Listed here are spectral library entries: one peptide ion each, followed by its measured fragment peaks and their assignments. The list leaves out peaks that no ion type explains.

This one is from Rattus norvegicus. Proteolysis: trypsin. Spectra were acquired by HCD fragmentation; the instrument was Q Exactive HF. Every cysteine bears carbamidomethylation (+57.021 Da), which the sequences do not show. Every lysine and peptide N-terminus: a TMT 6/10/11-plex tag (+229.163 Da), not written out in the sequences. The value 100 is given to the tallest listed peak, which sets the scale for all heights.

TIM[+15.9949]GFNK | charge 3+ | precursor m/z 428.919
120.08	100	F immonium
177.10	15	internal GF-CO
205.10	3	internal GF
230.17	44	whole tag
331.22	17	b1
376.28	41	y1
416.31	8	a2
426.29	3	b2-H2O
444.30	62	b2
473.29	15	y2-NH3
490.32	78	y2
527.34	7	b3-CH4SO
584.36	16	b4-CH4SO
591.34	16	b3
620.37	5	y3-NH3
637.39	5	y3
648.36	39	b4
677.38	3	y4-NH3
694.41	10	y4
ID confidence: 0.99